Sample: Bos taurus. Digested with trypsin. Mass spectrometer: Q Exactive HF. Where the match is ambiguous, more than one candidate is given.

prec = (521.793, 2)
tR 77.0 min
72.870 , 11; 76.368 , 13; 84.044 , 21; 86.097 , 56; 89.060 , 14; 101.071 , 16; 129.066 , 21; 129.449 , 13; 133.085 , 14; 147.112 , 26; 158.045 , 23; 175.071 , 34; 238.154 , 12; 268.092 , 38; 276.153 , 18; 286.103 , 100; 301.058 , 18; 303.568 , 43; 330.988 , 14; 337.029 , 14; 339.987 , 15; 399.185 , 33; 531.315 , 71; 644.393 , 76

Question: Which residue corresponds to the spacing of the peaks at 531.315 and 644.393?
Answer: The separation is 113.078, consistent with leucine or isoleucine (L/I) at residue mass 113.084.

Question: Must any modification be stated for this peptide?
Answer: Yes, specifically formylation on the N-terminus.

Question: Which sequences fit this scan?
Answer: [Formyl]-EQILAALEK
Confidence: strong, 85%
Competing matches: another sequence or form - very weak, 15%

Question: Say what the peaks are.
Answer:
mz,ion
84.044,imm. E-H2O
86.097,imm. L/I
101.071,imm. Q
147.112,y1
158.045,b1
268.092,b2-H2O
276.153,y2
286.103,b2
399.185,b3
531.315,y5
644.393,y6

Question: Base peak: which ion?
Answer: m/z: 286.103 | Ion: b2 | Description: the first 2 residues (EQ), charge 1+

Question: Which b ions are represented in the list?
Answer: b1, b2 and b3.

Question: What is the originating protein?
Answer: Prosaposin (PSAP, P26779), residues 431 to 439.

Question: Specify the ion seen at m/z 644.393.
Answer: At m/z 644.393 the ion is y6, which denotes the last 6 residues (LAALEK), charge 1+.